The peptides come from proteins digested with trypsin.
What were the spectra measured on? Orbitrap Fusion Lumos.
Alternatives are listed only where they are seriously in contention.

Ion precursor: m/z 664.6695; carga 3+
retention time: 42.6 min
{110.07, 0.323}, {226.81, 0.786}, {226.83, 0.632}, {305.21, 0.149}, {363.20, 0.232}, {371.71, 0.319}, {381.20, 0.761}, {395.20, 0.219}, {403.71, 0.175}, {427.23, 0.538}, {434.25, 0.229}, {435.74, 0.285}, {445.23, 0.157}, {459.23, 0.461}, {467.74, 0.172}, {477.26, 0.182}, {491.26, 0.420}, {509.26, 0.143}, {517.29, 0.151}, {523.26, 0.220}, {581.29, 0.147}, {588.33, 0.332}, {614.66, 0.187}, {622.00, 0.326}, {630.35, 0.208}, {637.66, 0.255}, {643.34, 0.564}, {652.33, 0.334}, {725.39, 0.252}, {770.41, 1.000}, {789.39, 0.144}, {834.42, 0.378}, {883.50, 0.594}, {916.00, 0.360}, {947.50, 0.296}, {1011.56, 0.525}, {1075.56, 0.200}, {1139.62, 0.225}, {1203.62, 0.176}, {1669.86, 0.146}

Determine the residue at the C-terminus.
Residue: arginine (R).

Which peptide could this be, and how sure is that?
(+304.21)-EM(+15.99)AHQQIGM(+15.99)EVLNR
Match probability: 99%

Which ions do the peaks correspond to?
mz,ion
770.41,y7-CH4SO
883.50,y8-CH4SO
643.34,p-CH4SO³⁺
427.23,internal QQIG
1011.56,y9-CH4SO
459.23,b5²⁺
834.42,y7
652.33,b3
588.33,b3-CH4SO
110.07,Imm-H
947.50,y8
725.39,b4-CH4SO
434.25,b1
1139.62,y10-CH4SO
523.26,b6²⁺
395.20,b4²⁺
630.35,y5
1075.56,y9
1203.62,y10
517.29,b2-CH4SO
305.21,intact tag
581.29,b2
789.39,b4

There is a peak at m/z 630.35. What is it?
What appears at m/z 630.35 is y5, namely the last 5 residues (EVLNR), charge 1+.

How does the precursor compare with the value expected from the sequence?
The error is -1.1 ppm, given a calculated m/z of 664.6703.

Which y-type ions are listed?
y5, y7, y8, y9 and y10.

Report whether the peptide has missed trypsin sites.
No, none.